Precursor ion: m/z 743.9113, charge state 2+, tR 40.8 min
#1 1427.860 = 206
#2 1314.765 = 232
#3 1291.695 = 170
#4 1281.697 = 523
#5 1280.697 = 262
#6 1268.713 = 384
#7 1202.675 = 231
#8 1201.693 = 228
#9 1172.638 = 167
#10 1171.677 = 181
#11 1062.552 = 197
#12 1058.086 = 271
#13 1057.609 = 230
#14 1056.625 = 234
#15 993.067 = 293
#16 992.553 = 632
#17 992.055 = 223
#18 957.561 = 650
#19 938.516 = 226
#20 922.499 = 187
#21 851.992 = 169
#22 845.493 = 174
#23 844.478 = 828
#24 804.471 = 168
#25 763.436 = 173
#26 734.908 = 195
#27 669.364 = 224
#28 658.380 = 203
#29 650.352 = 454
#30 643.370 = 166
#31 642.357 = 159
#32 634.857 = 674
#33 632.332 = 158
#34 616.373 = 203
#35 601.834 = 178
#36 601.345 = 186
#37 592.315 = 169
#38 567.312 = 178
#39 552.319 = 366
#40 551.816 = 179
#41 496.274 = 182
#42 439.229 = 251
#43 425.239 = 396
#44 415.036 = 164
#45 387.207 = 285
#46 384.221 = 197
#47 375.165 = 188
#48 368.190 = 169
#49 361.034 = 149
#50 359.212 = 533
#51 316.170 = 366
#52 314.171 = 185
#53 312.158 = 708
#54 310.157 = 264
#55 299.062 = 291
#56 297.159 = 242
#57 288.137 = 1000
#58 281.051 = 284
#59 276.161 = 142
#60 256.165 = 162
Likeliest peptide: AFPDVLVEVADLAK
Posterior probability: 0.90
Chemical formula: C69H111N15O21
Mass error: +0.1 ppm
Bonds covered: 6 of 13
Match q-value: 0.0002
Protein: tRNA-2-methylthio-N(6)-dimethylallyladenosine synthase (miaB, Q1D5V7)
Location: 177-190
Taxon: Myxococcus xanthus
Measured neutral mass: 1485.808 Da
Residues whose order the peaks leave open: A1-F2, V7-E8, V9-K14
Fragment matches: {"616.373": "y6", "844.478": "y8", "957.561": "y9", "1056.625": "y10", "1171.677": "y11", "1268.713": "y12", "634.857": "y12++", "316.170": "b3", "734.908": "parent-H2O++", "312.158": "int PDV", "425.239": "int PDVL"}

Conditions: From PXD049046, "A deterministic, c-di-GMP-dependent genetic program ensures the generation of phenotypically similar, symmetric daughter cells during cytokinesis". The sample was sourced from Myxococcus xanthus. Sample conditions: material: cells; treatment: biotin 100 µM and cephalexin 35 µg/ml; time: 4 h; medium: 1% CTT liquid medium; extract: streptavidin enrichment of biotinylated proteins, on-bead tryptic digest. The sample was digested using trypsin. Instrument: Orbitrap Exploris 480; fragmentation: HCD.